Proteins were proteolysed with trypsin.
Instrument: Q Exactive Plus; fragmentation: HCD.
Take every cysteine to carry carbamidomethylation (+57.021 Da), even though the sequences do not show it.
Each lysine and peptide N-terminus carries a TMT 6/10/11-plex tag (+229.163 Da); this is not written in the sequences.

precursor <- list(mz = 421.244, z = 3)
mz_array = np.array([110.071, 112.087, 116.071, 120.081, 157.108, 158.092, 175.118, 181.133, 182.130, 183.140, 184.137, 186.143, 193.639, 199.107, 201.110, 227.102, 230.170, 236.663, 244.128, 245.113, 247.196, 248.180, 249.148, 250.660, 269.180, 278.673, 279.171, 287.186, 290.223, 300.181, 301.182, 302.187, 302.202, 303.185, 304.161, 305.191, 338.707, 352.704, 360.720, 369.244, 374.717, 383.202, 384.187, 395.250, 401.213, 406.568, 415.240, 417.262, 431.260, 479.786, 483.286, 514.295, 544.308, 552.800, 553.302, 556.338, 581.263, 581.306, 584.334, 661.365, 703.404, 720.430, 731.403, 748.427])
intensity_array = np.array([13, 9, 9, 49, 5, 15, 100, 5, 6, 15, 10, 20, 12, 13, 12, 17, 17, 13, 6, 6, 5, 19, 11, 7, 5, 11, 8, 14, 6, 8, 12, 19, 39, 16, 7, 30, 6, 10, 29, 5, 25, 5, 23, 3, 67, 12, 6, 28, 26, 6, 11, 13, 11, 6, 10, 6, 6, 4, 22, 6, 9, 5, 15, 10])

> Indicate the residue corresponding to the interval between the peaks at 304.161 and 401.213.
The gap is 97.052, which matches proline (P), residue mass 97.053.

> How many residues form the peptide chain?
8 residues in total.

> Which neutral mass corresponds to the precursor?
From (m/z − 1.00728) × 3 we get 1260.710 Da.

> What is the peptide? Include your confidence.
RNTFIPER [very strong]

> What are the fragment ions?
- 112.087: immonium R-NH3
- 120.081: immonium F
- 157.108: y(1)-H2O
- 158.092: y(1)-NH3
- 175.118: y(1)
- 193.639: b(1)^2+
- 199.107: internal-PE-CO
- 201.110: y(3)^2+
- 227.102: internal-PE
- 230.170: whole tag
- 250.660: b(2)^2+
- 301.182: b(3)^2+
- 304.161: y(2)
- 374.717: b(4)^2+
- 383.202: y(3)-H2O
- 384.187: y(3)-NH3
- 401.213: y(3)
- 415.240: p-H2O^3+
- 431.260: b(5)^2+
- 479.786: b(6)^2+
- 483.286: b(2)-NH3
- 514.295: y(4)
- 544.308: b(7)^2+
- 584.334: b(3)-NH3
- 661.365: y(5)
- 720.430: a(4)
- 731.403: b(4)-NH3
- 748.427: b(4)

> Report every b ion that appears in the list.
b1, b2, b3, b4, b5, b6 and b7.

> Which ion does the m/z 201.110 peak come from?
The ion observed at m/z 201.110 is y(3)^2+. It represents the last 3 residues (PER), charge 2+.

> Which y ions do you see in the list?
y1, y2, y3, y4 and y5.